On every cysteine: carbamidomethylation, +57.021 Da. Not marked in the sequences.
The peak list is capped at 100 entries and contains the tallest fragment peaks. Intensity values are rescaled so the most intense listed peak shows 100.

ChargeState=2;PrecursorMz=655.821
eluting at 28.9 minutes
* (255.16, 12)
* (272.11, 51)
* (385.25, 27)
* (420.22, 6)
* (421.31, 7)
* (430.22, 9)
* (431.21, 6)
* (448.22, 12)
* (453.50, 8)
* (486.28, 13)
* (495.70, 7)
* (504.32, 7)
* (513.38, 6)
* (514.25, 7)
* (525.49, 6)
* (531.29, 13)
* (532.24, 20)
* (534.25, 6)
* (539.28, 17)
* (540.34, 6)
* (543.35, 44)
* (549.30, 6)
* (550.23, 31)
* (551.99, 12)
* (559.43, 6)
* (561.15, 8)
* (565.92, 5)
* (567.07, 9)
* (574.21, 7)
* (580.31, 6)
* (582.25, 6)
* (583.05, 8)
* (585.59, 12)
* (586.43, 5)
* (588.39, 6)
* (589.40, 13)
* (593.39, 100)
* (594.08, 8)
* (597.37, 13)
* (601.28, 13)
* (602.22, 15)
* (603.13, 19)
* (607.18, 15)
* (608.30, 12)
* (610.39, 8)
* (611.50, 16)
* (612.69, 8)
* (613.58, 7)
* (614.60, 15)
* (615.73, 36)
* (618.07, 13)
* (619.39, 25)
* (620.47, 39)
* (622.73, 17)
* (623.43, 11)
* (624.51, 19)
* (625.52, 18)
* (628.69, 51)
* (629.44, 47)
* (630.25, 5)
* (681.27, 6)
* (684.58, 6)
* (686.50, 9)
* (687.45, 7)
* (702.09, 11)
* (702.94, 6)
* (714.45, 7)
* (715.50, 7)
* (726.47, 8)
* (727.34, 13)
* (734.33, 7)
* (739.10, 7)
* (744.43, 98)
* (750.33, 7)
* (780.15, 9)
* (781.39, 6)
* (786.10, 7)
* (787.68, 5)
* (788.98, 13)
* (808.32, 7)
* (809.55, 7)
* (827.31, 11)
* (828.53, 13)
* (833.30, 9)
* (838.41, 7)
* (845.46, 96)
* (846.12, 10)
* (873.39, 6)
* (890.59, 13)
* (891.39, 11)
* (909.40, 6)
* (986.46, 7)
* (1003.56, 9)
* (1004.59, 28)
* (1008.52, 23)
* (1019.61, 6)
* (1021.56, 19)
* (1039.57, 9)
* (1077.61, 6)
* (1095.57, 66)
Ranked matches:
#1 QSSYTSNGTLPR	98%
Modifications: none | Formula: C54H87N17O21 | Calculated monoisotopic mass: 1309.6262 Da | Cleavages seen: 8 of 11 | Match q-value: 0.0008 | Residues the ladder does not order: Q1-S2, S6-N7, P11-R12
What each peak is: 255.16 y2-NH3 | 272.11 y2 | 385.25 y3 | 448.22 b4-H2O | 486.28 y4 | 539.28 a5 | 543.35 y5 | 549.30 b5-H2O | 550.23 b5-NH3 | 726.47 y7-H2O | 727.34 y7-NH3 | 744.43 y7 | 750.33 b7-H2O | 808.32 b8-NH3 | 845.46 y8 | 909.40 b9-NH3 | 1008.52 y9 | 1021.56 b10-H2O | 1039.57 b10 | 1077.61 y10-H2O | 1095.57 y10

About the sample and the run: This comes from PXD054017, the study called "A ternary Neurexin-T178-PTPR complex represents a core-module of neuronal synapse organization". The study's record names Mus musculus and Rattus norvegicus. Digestion was done with trypsin. The fragment scans are low resolution (about ±0.5 m/z).